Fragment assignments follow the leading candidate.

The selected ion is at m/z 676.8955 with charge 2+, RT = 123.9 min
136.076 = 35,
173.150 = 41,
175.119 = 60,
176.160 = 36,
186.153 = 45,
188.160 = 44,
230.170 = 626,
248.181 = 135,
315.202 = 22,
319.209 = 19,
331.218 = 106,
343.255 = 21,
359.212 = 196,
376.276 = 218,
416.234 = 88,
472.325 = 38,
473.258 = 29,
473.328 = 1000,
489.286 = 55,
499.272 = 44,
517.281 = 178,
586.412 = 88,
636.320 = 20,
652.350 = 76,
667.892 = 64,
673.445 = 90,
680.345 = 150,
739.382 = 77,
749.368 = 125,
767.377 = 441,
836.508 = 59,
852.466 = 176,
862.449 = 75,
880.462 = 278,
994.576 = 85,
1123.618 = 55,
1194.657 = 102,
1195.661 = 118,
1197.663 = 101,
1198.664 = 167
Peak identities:
- 376.276: y1
- 473.328: y2
- 586.412: y3
- 673.445: y4
- 836.508: y5
- 994.576: y7
- 359.212: b1
- 416.234: b2
- 517.281: b3
- 680.345: b4
- 767.377: b5
- 880.462: b6
- 499.272: b3-H2O
- 749.368: b5-H2O
- 862.449: b6-H2O
- 331.218: a1
- 489.286: a3
- 652.350: a4
- 739.382: a5
- 852.466: a6
- 667.892: prec-H2O++
- 136.076: Y immonium
- 230.170: intact tag
Call: (+229.16)-EGTYSLPK(+229.16)
Match confidence: 0.99
Modifications: a TMT 6/10/11-plex tag on the N-terminus and a TMT 6/10/11-plex tag on K8
Monoisotopic mass: 1351.7753 Da
Precursor error: +0.8 ppm
Explained intensity: 80%
Bond coverage: 7 of 7
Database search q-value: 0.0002
Taxon: Homo sapiens
Residues whose order the peaks leave open: none

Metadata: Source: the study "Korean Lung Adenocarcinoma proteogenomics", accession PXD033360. The sample derives from Homo sapiens. Sample details: material: lung tissue; clinical group: never-smoker lung adenocarcinoma without EGFR or ALK alteration; extract: tryptic peptides, high-pH reversed-phase fraction, global proteome; fraction: 17. Peptides were produced with trypsin as the protease. Which instrument and fragmentation? Q Exactive and HCD.